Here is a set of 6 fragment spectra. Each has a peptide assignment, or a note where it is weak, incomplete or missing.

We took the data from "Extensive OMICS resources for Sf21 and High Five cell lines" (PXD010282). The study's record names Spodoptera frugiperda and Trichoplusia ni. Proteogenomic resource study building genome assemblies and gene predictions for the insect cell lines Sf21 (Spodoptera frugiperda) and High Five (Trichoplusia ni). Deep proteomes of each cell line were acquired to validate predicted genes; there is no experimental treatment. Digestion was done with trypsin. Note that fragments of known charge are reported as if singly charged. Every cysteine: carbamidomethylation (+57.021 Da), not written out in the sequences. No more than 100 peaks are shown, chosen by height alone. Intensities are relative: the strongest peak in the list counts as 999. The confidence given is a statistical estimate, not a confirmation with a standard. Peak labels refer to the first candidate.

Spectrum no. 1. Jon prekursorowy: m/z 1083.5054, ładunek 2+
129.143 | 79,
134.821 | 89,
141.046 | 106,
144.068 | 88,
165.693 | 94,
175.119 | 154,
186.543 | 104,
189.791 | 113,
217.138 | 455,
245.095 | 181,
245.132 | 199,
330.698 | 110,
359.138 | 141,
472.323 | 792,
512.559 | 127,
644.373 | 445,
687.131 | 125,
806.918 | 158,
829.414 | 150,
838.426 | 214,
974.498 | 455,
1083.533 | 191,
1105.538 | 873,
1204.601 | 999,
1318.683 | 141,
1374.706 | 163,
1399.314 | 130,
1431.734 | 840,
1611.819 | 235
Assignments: 175.12 [y1 +R]; 472.32 [y4 +AIL]; 644.37 [y6 +GN(+0.98)]; 974.50 [y9 +TND]; 1105.54 [y10 +M]; 1204.60 [y11 +V]; 1374.71 [y13 +GI]; 1431.73 [y14 +G]; 838.43 [y16++ +PM(+15.99)]; 245.13 [b2 +ML]; 1611.82 [y16-CH4SO]; 829.41 [y16-H2O++]; 217.14 [a2]; 245.10 [int PM(+15.99)]; 359.14 [int PM(+15.99)GG]
Possible identities:
* MLMDPM(+15.99)GGIVMTNDGN(+0.98)AILR: 80%
* MLM(+15.99)DPMGGIVMTNDGN(+0.98)AILR: 15%

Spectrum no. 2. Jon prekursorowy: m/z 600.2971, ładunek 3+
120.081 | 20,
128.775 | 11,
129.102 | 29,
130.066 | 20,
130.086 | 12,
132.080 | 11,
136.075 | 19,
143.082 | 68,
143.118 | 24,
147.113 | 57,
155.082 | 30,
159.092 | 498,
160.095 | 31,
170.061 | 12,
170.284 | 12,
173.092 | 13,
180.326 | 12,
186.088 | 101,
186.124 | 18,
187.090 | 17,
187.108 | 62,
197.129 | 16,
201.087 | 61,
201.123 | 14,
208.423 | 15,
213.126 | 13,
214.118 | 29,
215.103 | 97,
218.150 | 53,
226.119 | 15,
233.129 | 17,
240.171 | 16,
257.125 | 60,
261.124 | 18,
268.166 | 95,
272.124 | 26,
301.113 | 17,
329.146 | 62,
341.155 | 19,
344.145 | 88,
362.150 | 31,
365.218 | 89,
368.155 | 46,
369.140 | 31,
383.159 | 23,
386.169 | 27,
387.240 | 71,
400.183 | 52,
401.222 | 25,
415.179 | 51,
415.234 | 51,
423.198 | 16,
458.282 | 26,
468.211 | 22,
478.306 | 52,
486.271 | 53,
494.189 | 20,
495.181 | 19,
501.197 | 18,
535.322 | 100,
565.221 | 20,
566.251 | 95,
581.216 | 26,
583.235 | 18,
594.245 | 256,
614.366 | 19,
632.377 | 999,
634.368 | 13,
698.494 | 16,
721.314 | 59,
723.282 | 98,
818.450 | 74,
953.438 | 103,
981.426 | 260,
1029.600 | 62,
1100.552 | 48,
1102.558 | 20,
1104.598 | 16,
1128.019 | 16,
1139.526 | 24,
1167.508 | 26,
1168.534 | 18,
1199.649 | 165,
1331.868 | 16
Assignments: 147.11 [y1 +K]; 218.15 [y2 +A]; 365.22 [y3 +F]; 478.31 [y4 +L]; 535.32 [y5 +G]; 268.17 [y5++]; 632.38 [y6 +P]; 818.45 [y7 +W]; 143.08 [b2 +AA]; 257.13 [b3 +N]; 721.31 [b7]; 981.43 [b9 +PY]; 1167.51 [b10 +W]; 129.10 [y1-H2O]; 130.09 [y1-NH3]; 201.12 [y2-NH3]; 401.22 [y7-NH3++]; 953.44 [a9]; 155.08 [int PG]; 186.09 [int AN]; 186.12 [int NV-CO]; 214.12 [int NV]; 233.13 [int PY-CO]; 261.12 [int PY]; 415.23 [int PGLF]; 486.27 [int PGLFA]; 120.08 [immonium F]; 136.08 [immonium Y]; 159.09 [immonium W]; 160.10 [immonium W iso1]; 187.09 [int AN iso1]
Possible identities:
* AANVDVEPYWPGLFAK, carrying a sodium ion in place of a proton (+21.982 Da) at an undetermined site: 90%

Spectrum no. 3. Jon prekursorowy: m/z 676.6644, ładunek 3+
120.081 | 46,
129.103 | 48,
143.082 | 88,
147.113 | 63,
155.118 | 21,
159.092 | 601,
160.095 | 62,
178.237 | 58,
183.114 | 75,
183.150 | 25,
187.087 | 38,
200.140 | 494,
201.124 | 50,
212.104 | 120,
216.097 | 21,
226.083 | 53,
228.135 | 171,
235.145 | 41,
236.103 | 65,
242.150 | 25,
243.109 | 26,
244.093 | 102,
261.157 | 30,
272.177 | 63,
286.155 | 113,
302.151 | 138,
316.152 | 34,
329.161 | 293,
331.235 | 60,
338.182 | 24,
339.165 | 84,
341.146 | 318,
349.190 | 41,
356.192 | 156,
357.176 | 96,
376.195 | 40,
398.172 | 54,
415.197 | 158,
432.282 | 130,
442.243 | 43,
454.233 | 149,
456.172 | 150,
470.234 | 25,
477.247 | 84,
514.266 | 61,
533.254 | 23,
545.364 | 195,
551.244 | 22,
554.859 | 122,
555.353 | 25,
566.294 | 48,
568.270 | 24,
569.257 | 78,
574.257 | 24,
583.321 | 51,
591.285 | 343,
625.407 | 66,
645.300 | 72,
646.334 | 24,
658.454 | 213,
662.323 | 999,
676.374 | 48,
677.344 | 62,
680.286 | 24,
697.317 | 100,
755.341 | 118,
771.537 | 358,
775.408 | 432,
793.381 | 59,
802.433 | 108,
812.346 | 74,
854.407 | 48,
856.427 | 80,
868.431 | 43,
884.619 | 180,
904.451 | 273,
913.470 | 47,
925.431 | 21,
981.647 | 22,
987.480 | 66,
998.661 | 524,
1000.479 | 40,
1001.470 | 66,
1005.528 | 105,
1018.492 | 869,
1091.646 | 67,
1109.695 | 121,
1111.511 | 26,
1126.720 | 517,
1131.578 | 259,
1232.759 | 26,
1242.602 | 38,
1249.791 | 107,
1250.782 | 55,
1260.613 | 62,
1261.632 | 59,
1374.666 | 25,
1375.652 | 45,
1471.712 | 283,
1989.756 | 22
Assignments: 376.20 [y3 +NSR]; 477.25 [y4 +T]; 591.29 [y5 +N]; 662.32 [y6 +A]; 775.41 [y7 +I]; 904.45 [y8 +E]; 1018.49 [y9 +N]; 1131.58 [y10 +I]; 566.29 [y10++]; 1260.61 [y11 +E]; 1374.67 [y12 +N]; 1471.71 [y13 +P]; 143.08 [b1 +(+43.01)-V]; 329.16 [b2 +W]; 442.24 [b3 +L]; 574.26 [y5-NH3]; 645.30 [y6-NH3]; 1000.48 [y9-H2O]; 1001.47 [y9-NH3]; 1242.60 [y11-H2O]; 200.14 [int IN-CO]; 212.10 [int PN]; 216.10 [int NT]; 226.08 [int NE-H2O]; 228.14 [int IN]; 244.09 [int NE]; 339.17 [int NEI-H2O]; 341.15 [int PNE]; 357.18 [int NEI]; 415.20 [int WLD]; 454.23 [int PNEI]; 456.17 [int DPNE]; 568.27 [int PNEIN]; 697.32 [int PNEINE]; 159.09 [immonium W]; 160.10 [immonium W iso1]
Possible identities:
* (+43.01)-VWLDPNEINEIANTNSR: 85%
* anything else: 15%
Mods: carbamylation on the N-terminus
Precursor error: +0.3 ppm
Backbone bonds with an ion: 14 of 16

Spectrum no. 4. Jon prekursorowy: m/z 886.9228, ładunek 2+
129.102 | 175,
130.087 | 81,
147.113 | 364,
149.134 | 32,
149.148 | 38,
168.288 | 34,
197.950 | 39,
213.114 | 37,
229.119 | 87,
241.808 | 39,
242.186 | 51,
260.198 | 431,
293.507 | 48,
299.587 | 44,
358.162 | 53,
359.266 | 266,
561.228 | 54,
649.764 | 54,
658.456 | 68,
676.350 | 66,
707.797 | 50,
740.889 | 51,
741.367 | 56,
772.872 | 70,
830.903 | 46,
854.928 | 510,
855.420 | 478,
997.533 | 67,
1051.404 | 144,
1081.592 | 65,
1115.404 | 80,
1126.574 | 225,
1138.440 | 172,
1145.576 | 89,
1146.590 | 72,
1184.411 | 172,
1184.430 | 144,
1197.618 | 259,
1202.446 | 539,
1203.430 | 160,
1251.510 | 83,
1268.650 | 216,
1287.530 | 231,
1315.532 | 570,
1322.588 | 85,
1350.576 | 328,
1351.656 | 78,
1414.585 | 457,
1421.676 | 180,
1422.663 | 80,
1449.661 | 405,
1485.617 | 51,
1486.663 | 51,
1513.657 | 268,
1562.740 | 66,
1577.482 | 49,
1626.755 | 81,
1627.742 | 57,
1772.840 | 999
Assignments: 147.11 [y1 +K]; 260.20 [y2 +L]; 359.27 [y3 +V]; 658.46 [y6 +SIV]; 997.53 [y9 +MAD(+21.98)]; 1126.57 [y10 +E]; 1197.62 [y11 +A]; 1268.65 [y12 +A]; 772.87 [y14++ +EM(+15.99)]; 229.12 [b2 +LD]; 358.16 [b3 +E]; 1115.40 [b10]; 1202.45 [b11 +S]; 1315.53 [b12 +I]; 1414.59 [b13 +V]; 1513.66 [b14 +V]; 1626.76 [b15 +L]; 129.10 [y1-H2O]; 130.09 [y1-NH3]; 242.19 [y2-H2O]; 1051.40 [b10-CH4SO]; 1138.44 [b11-CH4SO]; 1184.43 [b11-H2O]; 1449.66 [b14-CH4SO]; 1562.74 [b15-CH4SO]; 1287.53 [a12]; 854.93 [parent-CH4SO++]; 1772.84 [parent]
Possible identities:
* LDEM(+15.99)AAEMADSIVVLK with a sodium ion in place of a proton (+21.982 Da) (unlocalised): 90%

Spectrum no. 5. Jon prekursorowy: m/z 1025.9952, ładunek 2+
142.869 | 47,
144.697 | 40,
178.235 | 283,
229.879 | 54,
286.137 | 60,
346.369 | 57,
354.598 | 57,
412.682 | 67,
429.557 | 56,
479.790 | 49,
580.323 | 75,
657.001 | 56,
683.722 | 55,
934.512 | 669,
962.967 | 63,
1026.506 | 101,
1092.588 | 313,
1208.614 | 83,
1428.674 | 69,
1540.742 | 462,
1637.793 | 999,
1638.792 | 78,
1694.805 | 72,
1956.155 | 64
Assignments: 580.32 [y6]; 934.51 [y10]; 1092.59 [y12 +GT]; 1540.74 [y16]; 1637.79 [y17 +P]; 1694.81 [y18 +G]; 286.14 [b3 +EGV]; 1638.79 [y17 iso1]
Possible identities:
* EGVAGPP(+15.99)GYDGTPGSLGPPGPR: 35%
* anything else: 65%

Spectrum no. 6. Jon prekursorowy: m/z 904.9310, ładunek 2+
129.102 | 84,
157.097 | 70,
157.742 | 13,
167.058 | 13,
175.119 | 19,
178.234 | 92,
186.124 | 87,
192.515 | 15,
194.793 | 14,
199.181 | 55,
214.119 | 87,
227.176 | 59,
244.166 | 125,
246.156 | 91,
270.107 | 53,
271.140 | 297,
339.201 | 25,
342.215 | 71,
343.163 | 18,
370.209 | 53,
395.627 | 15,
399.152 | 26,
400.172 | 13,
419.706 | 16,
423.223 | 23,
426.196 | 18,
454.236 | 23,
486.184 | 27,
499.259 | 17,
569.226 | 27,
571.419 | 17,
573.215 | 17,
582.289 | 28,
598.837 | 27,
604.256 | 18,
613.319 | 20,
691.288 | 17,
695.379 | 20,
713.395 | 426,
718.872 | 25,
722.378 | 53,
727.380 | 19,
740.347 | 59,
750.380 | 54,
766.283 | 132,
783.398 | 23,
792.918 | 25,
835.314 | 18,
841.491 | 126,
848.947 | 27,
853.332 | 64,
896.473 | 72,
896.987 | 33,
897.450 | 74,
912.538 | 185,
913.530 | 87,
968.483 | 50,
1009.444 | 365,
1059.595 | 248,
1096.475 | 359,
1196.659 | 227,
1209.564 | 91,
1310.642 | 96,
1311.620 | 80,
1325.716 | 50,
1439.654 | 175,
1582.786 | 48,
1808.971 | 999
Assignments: 244.17 [y2 +PK]; 1009.44 [y9]; 1096.48 [y10 +S]; 1209.56 [y11 +I]; 1439.65 [y13 +ET]; 157.10 [b2 +GV]; 271.14 [b3 +N]; 370.21 [b4 +V]; 499.26 [b5 +E]; 582.29 [b6-H2O]; 695.38 [b7-H2O]; 783.40 [b8-NH3]; 129.10 [a2]; 342.22 [a4]; 343.16 [int NVE]
Possible identities:
* GVNVETISP(+15.99)GDESTYPK: 20%
* GVNVETISPGDESTYP(+15.99)K: 15%
* anything else: 65%